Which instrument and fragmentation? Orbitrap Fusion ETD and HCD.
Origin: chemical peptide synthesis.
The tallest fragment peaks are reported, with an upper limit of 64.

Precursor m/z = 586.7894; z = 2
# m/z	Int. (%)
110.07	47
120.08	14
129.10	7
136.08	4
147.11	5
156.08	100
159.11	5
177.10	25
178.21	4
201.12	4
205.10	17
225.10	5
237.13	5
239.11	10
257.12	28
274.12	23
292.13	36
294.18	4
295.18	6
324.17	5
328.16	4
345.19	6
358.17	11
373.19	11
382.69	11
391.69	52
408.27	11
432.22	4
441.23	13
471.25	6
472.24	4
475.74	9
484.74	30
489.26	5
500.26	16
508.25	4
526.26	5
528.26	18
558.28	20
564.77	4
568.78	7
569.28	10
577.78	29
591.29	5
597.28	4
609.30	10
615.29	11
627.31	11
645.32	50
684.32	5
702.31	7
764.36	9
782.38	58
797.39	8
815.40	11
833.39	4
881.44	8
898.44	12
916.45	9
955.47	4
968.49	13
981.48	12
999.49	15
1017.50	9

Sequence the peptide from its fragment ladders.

Precursor record: m/z 586.7894 | charge 2+ | neutral mass 1171.564 Da.

y series, reading in from the C-terminus, initial value water plus a proton (19.018):
y1 156.08: +137.06 = H
y2 257.12: +101.04 = T
y3 358.17: +101.05 = T
y4 471.25: +113.08 = L/I
y5 558.28: +87.03 = S
y6 645.32: +87.04 = S
y7 782.38: +137.06 = H
y8 881.44: +99.06 = V
y9 968.49: +87.05 = S
MH+ exceeds the last y ion by 204.08, corresponding to a mass that would fit F + G

The b ladder begins at 1.007 (a proton) and is read from the N-terminus:
b2 205.10: +204.09 = a mass that would fit F + G
b3 292.13: +87.03 = S
b5 528.26: +236.13 = a mass that would fit H + V
b6 615.29: +87.03 = S
b7 702.31: +87.02 = S
b8 815.40: +113.09 = L/I
b9 916.45: +101.05 = T
b10 1017.50: +101.05 = T
What remains between the final b ion and the whole peptide (MH+, less water)? 137.06 = H

Result: <204.09>SVHSSLTTH, incomplete where a mass is shown. L stands for leucine or isoleucine, which have the same mass.

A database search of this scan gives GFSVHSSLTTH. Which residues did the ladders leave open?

Gap 204.09 -> GF (204.090)
Whole peptide: calculated 1171.562 Da, measured 1171.564.

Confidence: 99%
Marked peaks: y1 156.08; y7 782.38; y7++ 391.69; y6 645.32; imm H 110.07; b3 292.13; y9++ 484.74; parent-H2O++ 577.78; y2 257.12; a2 177.10; b3-H2O 274.12; y5 558.28; b5 528.26; b2 205.10; a5 500.26; b10-H2O 999.49; imm F 120.08; y8++ 441.23; y9 968.49; b9-H2O 898.44; y6-H2O 627.31; b6 615.29; b8 815.40; y3 358.17; b4-H2O 373.19; y7-H2O++ 382.69; y2-H2O 239.11; y7-H2O 764.36; b10 1017.50; y9-H2O++ 475.74; b9 916.45; y8 881.44; b8-H2O 797.39; b7 702.31; y4 471.25; b7-H2O 684.32; internal HS 225.10; internal SVH 324.17; internal VH 237.13; y8-H2O++ 432.22; internal SL 201.12; b6-H2O 597.28